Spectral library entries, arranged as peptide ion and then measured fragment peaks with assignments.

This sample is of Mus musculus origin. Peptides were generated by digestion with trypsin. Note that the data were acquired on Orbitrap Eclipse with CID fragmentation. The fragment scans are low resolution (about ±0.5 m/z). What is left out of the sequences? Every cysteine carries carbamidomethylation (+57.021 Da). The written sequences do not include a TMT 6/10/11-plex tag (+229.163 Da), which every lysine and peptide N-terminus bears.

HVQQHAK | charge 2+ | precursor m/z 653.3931
<pre>
1. {229.32, 42}
2. {230.13, 334}
3. {339.21, 202} [a1]
4. {367.12, 644} [b1]
5. {367.83, 36}
6. {376.19, 599} [y1]
7. {430.18, 44}
8. {438.32, 88} [a2]
9. {446.84, 51}
10. {447.36, 616} [y2]
11. {448.25, 45}
12. {466.16, 662} [b2]
13. {466.97, 36} [b2 M+1]
14. {470.06, 95} [y6++]
15. {538.73, 146}
16. {556.92, 37}
17. {557.89, 40}
18. {560.61, 36}
19. {566.37, 45}
20. {566.93, 35}
21. {574.06, 198}
22. {575.03, 693}
23. {576.23, 361}
24. {584.28, 881} [y3]
25. {594.38, 449} [b3]
26. {604.88, 63}
27. {605.78, 45}
28. {611.76, 45}
29. {620.49, 36}
30. {621.44, 260}
31. {623.12, 52}
32. {631.68, 53}
33. {635.12, 100}
34. {635.96, 85}
35. {641.60, 82}
36. {644.67, 859} [prec-H2O++]
37. {678.55, 44}
38. {694.31, 91} [a4 or y4-H2O]
39. {695.17, 123}
40. {696.23, 36}
41. {712.30, 298} [y4]
42. {722.26, 704} [b4]
43. {815.48, 36}
44. {822.29, 220}
45. {823.35, 304}
46. {831.38, 83} [a5]
47. {839.80, 51}
48. {840.47, 712} [y5]
49. {859.28, 611} [b5]
50. {902.48, 55} [a6]
51. {930.50, 533} [b6]
52. {939.47, 999} [y6]
53. {940.48, 61} [y6 M+1]
54. {948.45, 126}
55. {1076.61, 415}
56. {1077.66, 45}
57. {1130.69, 44}
58. {1131.84, 41}
59. {1133.50, 72}
60. {1147.53, 402}
61. {1148.61, 706}
62. {1149.58, 213}
63. {1150.59, 396}
64. {1151.53, 472}
</pre>
Assignment confidence: almost certain, 99%

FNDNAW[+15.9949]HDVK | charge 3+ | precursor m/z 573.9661
<pre>
1. {230.05, 120}
2. {364.25, 213} [y4++]
3. {376.17, 245} [y1]
4. {377.18, 121}
5. {400.36, 146}
6. {442.81, 54}
7. {451.05, 204}
8. {456.40, 223} [y5-H2O++]
9. {473.50, 76}
10. {475.23, 184} [y2]
11. {476.22, 86}
12. {489.16, 54}
13. {490.15, 47}
14. {502.26, 56}
15. {529.40, 751}
16. {530.59, 55}
17. {531.39, 70}
18. {535.96, 151}
19. {542.22, 329}
20. {543.20, 67}
21. {546.23, 63}
22. {547.33, 84}
23. {549.60, 62}
24. {551.70, 64}
25. {552.29, 159}
26. {553.15, 508}
27. {554.44, 52}
28. {556.28, 150}
29. {557.91, 521} [y7++]
30. {559.44, 136}
31. {562.07, 181}
32. {563.52, 59}
33. {565.05, 999}
34. {567.94, 270} [prec-H2O+++]
35. {590.34, 224} [y3]
36. {601.27, 59}
37. {606.25, 165} [b3]
38. {607.45, 58} [b3 M+1]
39. {614.86, 76}
40. {616.21, 86}
41. {623.31, 272} [b8++]
42. {646.24, 59}
43. {650.20, 70}
44. {651.28, 47}
45. {656.85, 47}
46. {672.67, 70}
47. {720.33, 47} [b4]
48. {727.33, 197} [y4]
49. {770.36, 61}
50. {771.32, 63}
51. {774.25, 54} [b5-NH3]
52. {782.73, 79}
53. {791.18, 179} [b5]
54. {792.19, 57} [b5 M+1]
55. {819.38, 108}
56. {820.49, 61}
57. {917.41, 65}
58. {921.38, 49}
59. {988.43, 85}
60. {989.51, 97}
61. {991.45, 72}
62. {992.37, 76}
63. {993.25, 215} [b6]
64. {994.30, 56} [b6 M+1]
</pre>
Assignment confidence: highly likely, 90%